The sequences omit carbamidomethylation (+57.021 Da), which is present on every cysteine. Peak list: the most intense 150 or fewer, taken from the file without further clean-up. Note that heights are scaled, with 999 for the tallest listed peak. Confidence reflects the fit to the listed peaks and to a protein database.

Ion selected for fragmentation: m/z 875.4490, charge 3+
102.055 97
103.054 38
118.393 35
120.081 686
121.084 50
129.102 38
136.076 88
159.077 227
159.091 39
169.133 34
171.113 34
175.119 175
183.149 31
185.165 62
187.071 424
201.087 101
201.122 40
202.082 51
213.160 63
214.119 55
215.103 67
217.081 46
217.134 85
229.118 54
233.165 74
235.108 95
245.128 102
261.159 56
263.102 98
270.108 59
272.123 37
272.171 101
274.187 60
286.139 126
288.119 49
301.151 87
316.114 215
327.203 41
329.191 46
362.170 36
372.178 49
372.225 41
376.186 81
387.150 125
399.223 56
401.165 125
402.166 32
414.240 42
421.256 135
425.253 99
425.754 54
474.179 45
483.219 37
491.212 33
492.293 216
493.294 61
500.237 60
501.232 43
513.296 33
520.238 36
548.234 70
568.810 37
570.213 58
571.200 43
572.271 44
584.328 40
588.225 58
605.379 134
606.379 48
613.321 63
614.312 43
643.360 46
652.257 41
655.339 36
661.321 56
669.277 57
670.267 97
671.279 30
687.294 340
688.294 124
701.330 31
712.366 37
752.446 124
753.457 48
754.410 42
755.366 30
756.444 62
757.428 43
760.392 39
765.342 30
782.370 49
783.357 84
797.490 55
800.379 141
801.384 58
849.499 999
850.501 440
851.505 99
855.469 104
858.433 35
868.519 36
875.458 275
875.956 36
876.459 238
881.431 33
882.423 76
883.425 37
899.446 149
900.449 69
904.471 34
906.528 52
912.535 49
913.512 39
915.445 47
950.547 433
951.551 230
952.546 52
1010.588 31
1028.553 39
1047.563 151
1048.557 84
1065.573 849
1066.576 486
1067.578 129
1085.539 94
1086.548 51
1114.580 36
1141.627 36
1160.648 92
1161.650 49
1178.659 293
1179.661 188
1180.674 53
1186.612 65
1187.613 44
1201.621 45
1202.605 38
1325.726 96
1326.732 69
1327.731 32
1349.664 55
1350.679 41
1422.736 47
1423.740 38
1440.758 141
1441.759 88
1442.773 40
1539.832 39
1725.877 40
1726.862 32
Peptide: DAEASNVLVGEVDFLDTPFIAFVR 0.99
Modifications: none; Chemical formula: C120H182N28O38; Calculated monoisotopic mass: 2623.3170 Da; Precursor error: +3.1 ppm; Explained intensity: 77%; Cleavages seen: 21 of 23; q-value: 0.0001; Protein: Electrogenic sodium bicarbonate cotransporter 1 (SLC4A4, Q9Y6R1); Species: Homo sapiens; Measured neutral mass: 2623.325 Da
Annotation: 102.055 is Imm-E, 120.081 is Imm-F, 121.084 is Imm-F+i, 159.077 is a_2, 175.119 is y_1, 185.165 is int VL-CO, 187.071 is b_2, 201.087 is int AE, 201.122 is int EV-CO, 202.082 is int SN, 213.160 is int VL, 214.119 is int NV, 215.103 is int VD, 217.081 is int DT, 217.134 is int PF-CO, 229.118 is int EV, 233.165 is int FL-CO, 235.108 is int DF-CO, 245.128 is int PF, 261.159 is int FL, 263.102 is int DF, 274.187 is y_2, 286.139 is int VGE, 288.119 is a_3, 301.151 is int SNV, 316.114 is b_3, 327.203 is int NVL, 362.170 is int VDF, 376.186 is int DFL, 387.150 is b_4, 399.223 is int LVGE, 401.165 is int GEVD, 402.166 is int GEVD+i, 421.256 is y_3, 425.253 is y_7^2, 425.754 is y_7^2+i, 474.179 is b_5, 491.212 is int EVDF, 492.293 is y_4, 493.294 is y_4+i, 570.213 is b_6-H2O, 571.200 is b_6-NH3, 588.225 is b_6, 605.379 is y_5, 606.379 is y_5+i, 670.267 is b_7-NH3, 687.294 is b_7, 688.294 is b_7+i, 712.366 is y_12-NH3^2, 752.446 is y_6, 782.370 is b_8-H2O, 783.357 is b_8-NH3, 800.379 is b_8, 801.384 is b_8+i, 849.499 is y_7, 850.501 is y_7+i, 851.505 is y_7+2i, 881.431 is b_9-H2O, 882.423 is b_9-NH3, 883.425 is b_9-NH3+i, 899.446 is b_9, 900.449 is b_9+i, 904.471 is y_16-NH3^2, 950.547 is y_8, 951.551 is y_8+i, 952.546 is y_8+2i, 1047.563 is y_9-H2O, 1048.557 is y_9-H2O+i, 1065.573 is y_9, 1066.576 is y_9+i, 1067.578 is y_9+2i, 1160.648 is y_10-H2O, 1161.650 is y_10-H2O+i, 1178.659 is y_10, 1179.661 is y_10+i, 1180.674 is y_10+2i, 1325.726 is y_11, 1326.732 is y_11+i, 1327.731 is y_11+2i, 1422.736 is y_12-H2O, 1423.740 is y_12-H2O+i, 1440.758 is y_12, 1441.759 is y_12+i, 1442.773 is y_12+2i, 1539.832 is y_13, 1725.877 is y_15
Likely also present: AAEAVAAAVGTGATTAAVMAAAGIAAIGPAK (3+), giving 272.123 is b_3, 372.225 is y_4, 655.339 is b_8, 754.410 is b_9, 797.490 is y_9

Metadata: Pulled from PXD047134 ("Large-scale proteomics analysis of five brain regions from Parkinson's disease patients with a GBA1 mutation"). Taxonomy: Homo sapiens. Non-targeted proteomics of post-mortem brain tissue from Parkinson's disease patients with a GBA1 mutation, idiopathic Parkinson's disease patients and matched controls. The study asks how protein levels and pathways differ between these groups across five brain regions. Sample details: material: brain tissue; clinical group: idiopathic Parkinson's disease. The proteins were cleaved with trypsin. Mass spectrometer Q Exactive HF, fragmentation HCD.